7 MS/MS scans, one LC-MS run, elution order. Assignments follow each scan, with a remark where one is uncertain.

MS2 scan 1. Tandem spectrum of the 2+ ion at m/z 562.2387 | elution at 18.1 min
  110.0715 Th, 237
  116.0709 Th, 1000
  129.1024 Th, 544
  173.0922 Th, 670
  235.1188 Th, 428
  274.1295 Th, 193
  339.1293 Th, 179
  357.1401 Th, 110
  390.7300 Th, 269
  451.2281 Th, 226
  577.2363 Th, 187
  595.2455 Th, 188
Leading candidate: HPGSSEPGSDGP
Chance of being right: 85%
Chemical formula: C45H66N14O20; Monoisotopic mass: 1122.4578 Da; Explained intensity: 71%
Annotation: [(116.0709, "y(1)"), (173.0922, "y(2)"), (235.1188, "b(2)"), (595.2455, "b(6)"), (357.1401, "y(4)-H2O"), (274.1295, "b(3)-H2O"), (577.2363, "b(6)-H2O"), (110.0715, "H immonium")]

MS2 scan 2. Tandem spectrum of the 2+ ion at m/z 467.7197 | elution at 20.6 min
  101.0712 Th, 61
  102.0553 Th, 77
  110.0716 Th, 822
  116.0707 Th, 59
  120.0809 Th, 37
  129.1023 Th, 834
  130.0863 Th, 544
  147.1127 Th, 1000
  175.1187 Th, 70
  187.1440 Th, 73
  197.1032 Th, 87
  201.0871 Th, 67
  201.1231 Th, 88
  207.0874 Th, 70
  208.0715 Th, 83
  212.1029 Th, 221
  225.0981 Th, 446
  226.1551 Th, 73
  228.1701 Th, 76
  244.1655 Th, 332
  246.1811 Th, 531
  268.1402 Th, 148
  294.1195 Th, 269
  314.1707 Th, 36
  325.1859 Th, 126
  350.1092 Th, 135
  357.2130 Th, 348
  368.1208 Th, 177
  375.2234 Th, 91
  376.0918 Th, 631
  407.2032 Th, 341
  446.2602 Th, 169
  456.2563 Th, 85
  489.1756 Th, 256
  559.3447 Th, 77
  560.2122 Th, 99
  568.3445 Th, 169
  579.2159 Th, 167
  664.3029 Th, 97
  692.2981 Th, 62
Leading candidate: SHC(triox)IAEVK
Chance of being right: 90%
Chemical formula: C37H63N11O15S; Monoisotopic mass: 933.4226 Da; Explained intensity: 69%
Annotation: [(147.1127, "y(1)"), (246.1811, "y(2)"), (375.2234, "y(3)"), (446.2602, "y(4)"), (559.3447, "y(5)"), (225.0981, "b(2)"), (376.0918, "b(3)"), (489.1756, "b(4)"), (560.2122, "b(5)"), (129.1023, "y(1)-H2O"), (130.0863, "y(1)-NH3"), (228.1701, "y(2)-H2O"), (357.2130, "y(3)-H2O"), (207.0874, "b(2)-H2O"), (197.1032, "a(2)"), (201.0871, "internal AE"), (314.1707, "internal IAE"), (102.0553, "E immonium"), (110.0716, "H immonium")]

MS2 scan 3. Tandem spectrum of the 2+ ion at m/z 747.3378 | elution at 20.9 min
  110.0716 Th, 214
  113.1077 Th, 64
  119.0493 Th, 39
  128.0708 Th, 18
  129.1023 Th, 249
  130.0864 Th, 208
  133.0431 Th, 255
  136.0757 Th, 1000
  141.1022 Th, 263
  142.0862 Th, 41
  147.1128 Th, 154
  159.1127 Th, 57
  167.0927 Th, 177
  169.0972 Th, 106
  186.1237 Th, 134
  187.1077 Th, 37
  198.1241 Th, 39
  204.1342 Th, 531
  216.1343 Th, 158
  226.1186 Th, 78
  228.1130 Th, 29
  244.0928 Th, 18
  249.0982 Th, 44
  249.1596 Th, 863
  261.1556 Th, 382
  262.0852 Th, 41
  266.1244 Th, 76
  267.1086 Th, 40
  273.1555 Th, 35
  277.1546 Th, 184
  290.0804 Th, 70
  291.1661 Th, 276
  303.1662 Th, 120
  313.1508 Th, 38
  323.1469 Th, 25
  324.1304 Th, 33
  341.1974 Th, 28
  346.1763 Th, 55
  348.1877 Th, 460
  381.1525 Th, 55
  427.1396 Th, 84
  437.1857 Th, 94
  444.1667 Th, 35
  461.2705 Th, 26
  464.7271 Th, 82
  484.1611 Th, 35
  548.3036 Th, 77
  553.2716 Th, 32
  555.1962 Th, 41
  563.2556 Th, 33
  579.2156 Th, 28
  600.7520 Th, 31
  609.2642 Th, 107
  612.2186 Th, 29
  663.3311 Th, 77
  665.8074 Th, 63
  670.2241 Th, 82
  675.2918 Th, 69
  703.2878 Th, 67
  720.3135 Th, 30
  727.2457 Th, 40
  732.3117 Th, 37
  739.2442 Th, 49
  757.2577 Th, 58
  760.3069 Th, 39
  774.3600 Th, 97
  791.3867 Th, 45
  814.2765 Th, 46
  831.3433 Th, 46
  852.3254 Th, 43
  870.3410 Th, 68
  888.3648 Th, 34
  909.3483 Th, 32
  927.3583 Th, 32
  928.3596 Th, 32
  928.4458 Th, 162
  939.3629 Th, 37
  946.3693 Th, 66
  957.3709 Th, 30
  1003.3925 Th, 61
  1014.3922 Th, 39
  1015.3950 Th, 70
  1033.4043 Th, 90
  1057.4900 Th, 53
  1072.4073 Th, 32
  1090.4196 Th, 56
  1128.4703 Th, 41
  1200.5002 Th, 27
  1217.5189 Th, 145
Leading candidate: unknown

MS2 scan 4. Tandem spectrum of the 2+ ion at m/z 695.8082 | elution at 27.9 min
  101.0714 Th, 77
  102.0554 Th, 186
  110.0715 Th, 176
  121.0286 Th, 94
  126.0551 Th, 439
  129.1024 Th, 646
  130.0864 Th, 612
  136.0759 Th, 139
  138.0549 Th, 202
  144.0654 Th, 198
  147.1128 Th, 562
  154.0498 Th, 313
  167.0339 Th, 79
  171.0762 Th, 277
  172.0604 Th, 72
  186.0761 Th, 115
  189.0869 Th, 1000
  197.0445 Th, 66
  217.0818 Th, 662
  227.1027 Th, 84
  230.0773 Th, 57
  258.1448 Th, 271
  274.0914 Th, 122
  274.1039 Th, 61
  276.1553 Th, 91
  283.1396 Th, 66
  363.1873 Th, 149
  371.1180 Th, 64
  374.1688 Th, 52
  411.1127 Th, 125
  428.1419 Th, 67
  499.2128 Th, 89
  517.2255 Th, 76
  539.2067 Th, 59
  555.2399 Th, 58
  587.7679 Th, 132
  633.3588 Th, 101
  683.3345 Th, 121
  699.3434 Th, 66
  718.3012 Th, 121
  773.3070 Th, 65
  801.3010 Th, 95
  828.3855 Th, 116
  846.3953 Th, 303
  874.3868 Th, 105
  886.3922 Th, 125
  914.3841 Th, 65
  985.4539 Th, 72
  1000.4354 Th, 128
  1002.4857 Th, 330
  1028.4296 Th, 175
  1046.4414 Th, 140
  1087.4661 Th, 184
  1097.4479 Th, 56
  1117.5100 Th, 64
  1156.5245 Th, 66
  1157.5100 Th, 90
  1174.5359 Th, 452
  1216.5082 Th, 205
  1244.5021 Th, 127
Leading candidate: no peptide assigned

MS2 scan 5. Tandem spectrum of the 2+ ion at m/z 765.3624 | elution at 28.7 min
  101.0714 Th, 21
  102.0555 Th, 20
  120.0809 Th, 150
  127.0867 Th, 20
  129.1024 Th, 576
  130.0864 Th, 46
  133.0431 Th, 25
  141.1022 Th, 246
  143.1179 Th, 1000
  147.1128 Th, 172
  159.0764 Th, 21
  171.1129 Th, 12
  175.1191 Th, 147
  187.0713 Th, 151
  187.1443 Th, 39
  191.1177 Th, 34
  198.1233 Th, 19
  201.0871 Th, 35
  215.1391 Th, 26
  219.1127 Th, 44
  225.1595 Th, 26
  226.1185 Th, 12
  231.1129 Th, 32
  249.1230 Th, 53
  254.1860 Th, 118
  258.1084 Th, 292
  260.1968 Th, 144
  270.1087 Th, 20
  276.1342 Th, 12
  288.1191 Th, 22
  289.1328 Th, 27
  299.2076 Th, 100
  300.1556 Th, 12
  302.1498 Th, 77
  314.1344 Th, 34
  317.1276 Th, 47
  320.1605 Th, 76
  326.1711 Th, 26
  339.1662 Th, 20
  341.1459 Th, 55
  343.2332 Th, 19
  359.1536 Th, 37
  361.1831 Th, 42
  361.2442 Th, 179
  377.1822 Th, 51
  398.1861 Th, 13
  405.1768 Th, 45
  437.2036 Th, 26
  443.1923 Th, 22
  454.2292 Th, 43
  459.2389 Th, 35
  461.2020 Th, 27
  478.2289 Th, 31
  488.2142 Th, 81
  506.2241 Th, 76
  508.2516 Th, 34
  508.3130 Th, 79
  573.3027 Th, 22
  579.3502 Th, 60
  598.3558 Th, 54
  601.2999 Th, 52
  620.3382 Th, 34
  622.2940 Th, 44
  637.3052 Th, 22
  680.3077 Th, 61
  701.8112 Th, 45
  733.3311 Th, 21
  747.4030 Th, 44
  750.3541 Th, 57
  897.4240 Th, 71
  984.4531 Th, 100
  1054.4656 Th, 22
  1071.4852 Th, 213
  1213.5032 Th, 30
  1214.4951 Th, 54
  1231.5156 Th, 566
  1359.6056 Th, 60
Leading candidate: (cam)-LKC(cam)SSFQNFGER
Chance of being right: 85%
Chemical formula: C65H100N20O21S; Monoisotopic mass: 1528.7093 Da; Explained intensity: 48%
Annotation: [(175.1191, "y(1)"), (361.1831, "y(3)"), (508.2516, "y(4)"), (622.2940, "y(5)"), (750.3541, "y(6)"), (897.4240, "y(7)"), (984.4531, "y(8)"), (1071.4852, "y(9)"), (1231.5156, "y(10)"), (1359.6056, "y(11)"), (680.3077, "y(11)++"), (171.1129, "b(1)"), (299.2076, "b(2)"), (459.2389, "b(3)"), (733.3311, "y(6)-NH3"), (1054.4656, "y(9)-NH3"), (1213.5032, "y(10)-H2O"), (1214.4951, "y(10)-NH3"), (143.1179, "a(1)"), (159.0764, "internal GE-CO"), (187.0713, "internal GE"), (276.1342, "internal FQ"), (289.1328, "internal KC(cam)"), (101.0714, "Q immonium"), (102.0555, "E immonium"), (120.0809, "F immonium"), (133.0431, "C(cam) immonium")]

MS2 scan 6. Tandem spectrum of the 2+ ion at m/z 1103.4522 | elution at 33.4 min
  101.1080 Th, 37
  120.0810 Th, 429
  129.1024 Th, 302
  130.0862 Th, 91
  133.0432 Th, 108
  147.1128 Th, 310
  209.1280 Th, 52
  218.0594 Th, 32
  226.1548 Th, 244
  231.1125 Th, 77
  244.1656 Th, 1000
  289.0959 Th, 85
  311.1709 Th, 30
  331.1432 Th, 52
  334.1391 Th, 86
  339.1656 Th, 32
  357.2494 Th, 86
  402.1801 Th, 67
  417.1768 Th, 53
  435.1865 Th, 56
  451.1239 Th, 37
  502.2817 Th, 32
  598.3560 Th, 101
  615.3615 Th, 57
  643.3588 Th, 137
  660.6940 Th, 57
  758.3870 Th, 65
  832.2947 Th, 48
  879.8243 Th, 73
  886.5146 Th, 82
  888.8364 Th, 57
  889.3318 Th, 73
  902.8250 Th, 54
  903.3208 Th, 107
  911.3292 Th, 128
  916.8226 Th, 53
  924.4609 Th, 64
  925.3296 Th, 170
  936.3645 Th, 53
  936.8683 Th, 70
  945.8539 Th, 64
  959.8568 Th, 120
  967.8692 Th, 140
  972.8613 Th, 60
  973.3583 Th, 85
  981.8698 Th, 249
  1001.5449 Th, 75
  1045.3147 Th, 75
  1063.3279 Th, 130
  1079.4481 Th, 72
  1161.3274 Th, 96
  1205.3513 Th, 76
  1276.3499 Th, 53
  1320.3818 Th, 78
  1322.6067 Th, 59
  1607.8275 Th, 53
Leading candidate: ADFTEC(cam)C(cam)PADDKAGC(cam)LIPK with a calcium ion in place of two protons (+37.947 Da) (unlocalised)
Chance of being right: 40%
Annotation: [(147.1128, "y(1)"), (244.1656, "y(2)"), (357.2494, "y(3)"), (886.5146, "y(8)"), (1001.5449, "y(9)"), (1322.6067, "y(12)"), (334.1391, "b(3)"), (435.1865, "b(4)"), (1205.3513, "b(10)"), (1320.3818, "b(11)"), (925.3296, "b(16)++"), (981.8698, "b(17)++"), (129.1024, "y(1)-H2O"), (130.0862, "y(1)-NH3"), (226.1548, "y(2)-H2O"), (417.1768, "b(4)-H2O"), (916.8226, "b(16)-NH3++"), (972.8613, "b(17)-H2O++"), (973.3583, "b(17)-NH3++"), (218.0594, "internal GC(cam)"), (289.0959, "internal AGC(cam)"), (331.1432, "internal GC(cam)L"), (402.1801, "internal AGC(cam)L"), (101.1080, "K immonium"), (120.0810, "F immonium"), (133.0432, "C(cam) immonium")]

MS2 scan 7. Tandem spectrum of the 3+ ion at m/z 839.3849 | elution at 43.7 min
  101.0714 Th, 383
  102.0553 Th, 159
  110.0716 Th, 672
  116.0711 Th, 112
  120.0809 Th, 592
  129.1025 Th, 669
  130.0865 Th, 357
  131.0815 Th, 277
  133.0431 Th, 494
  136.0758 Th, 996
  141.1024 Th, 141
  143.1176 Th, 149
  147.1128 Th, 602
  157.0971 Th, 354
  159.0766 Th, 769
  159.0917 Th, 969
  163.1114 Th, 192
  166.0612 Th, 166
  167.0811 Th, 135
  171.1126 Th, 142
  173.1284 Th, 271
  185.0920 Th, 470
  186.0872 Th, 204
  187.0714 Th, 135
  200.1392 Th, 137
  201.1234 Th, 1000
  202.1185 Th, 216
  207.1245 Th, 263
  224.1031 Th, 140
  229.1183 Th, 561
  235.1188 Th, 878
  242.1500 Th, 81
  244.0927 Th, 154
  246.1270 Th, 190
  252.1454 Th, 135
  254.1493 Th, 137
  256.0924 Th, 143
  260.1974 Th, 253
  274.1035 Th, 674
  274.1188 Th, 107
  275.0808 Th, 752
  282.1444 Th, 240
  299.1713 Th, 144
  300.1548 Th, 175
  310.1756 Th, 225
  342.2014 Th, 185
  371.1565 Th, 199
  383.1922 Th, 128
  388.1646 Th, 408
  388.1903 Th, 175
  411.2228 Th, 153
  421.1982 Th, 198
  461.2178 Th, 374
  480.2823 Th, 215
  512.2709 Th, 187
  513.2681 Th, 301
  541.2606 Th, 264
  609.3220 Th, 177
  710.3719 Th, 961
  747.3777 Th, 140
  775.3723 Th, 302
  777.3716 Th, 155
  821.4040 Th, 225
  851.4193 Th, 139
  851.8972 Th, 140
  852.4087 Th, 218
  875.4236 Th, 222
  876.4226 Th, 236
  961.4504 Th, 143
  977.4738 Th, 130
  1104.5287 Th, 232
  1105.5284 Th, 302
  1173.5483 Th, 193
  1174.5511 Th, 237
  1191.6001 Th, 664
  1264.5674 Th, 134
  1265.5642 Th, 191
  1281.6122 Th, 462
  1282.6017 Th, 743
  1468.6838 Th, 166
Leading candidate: TGDPSGEGLPHWPAFDQN(deam)EGYLK
Chance of being right: 75%
Runners-up: TGDPSGEGLPHWPAFDQ(deam)NEGYLK (confidence 25%)
Annotation under the best match: [(147.1128, "y(1)"), (260.1974, "y(2)"), (480.2823, "y(4)"), (609.3220, "y(5)"), (852.4087, "y(7)"), (1282.6017, "y(11)"), (1468.6838, "y(12)"), (851.8972, "y(14)++"), (159.0766, "b(2)"), (274.1035, "b(3)"), (371.1565, "b(4)"), (129.1025, "y(1)-H2O"), (130.0865, "y(1)-NH3"), (1265.5642, "y(11)-NH3"), (256.0924, "b(3)-H2O"), (131.0815, "a(2)"), (244.0927, "internal GEG"), (282.1444, "internal EGL-H2O"), (300.1548, "internal EGL"), (421.1982, "internal PHW"), (541.2606, "internal PSGEGL"), (101.0714, "Q immonium"), (102.0553, "E immonium"), (110.0716, "H immonium"), (120.0809, "F immonium"), (136.0758, "Y immonium"), (159.0917, "W immonium")]

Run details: organism=Equus caballus. The sample: material: synovial fluid; extract: native (no depletion). Cleaved with trypsin. The mass spectrometer was Q Exactive.